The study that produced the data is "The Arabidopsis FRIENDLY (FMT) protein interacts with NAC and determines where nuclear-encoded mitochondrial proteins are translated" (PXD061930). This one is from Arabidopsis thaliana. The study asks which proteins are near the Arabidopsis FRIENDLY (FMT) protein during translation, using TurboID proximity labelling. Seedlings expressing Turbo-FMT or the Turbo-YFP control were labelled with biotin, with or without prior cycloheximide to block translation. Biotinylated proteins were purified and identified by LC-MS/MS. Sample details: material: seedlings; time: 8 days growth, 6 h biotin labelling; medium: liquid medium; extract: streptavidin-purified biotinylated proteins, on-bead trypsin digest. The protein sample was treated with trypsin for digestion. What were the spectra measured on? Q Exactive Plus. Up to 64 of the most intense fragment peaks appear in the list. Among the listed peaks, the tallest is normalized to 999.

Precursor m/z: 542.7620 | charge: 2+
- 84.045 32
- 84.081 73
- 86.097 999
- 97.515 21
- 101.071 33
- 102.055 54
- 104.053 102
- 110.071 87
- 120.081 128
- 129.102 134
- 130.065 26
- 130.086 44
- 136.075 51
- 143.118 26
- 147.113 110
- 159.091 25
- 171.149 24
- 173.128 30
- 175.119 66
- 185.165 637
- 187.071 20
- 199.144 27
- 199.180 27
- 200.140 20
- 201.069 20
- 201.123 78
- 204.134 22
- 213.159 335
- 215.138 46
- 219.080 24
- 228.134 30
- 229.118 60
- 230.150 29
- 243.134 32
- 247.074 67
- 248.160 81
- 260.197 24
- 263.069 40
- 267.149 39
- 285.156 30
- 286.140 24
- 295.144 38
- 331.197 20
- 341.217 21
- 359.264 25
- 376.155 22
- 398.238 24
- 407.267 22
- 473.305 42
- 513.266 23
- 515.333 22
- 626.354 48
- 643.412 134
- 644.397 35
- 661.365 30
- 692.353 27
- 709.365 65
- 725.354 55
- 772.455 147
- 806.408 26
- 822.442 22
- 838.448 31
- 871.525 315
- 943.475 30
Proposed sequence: M[Oxidation]DLGGGMFLK [70%]; or MDLGGGM[Oxidation]FLK [30%]
Observed mass: 1083.509 Da
Assignments under the best match: 84.081 (imm(K-NH3)), 86.097 (imm(L/I)), 104.053 (imm(M)), 120.081 (imm(F)), 129.102 (y1-H2O), 130.086 (y1-NH3), 147.113 (y1), 228.134 (LGG internal), 260.197 (y2), 263.069 (b2), 285.156 (LGGG internal), 286.140 (DLG internal), 376.155 (b3), 407.267 (y3), 692.353 (y7-NH3), 709.365 (y7), 822.442 (y8)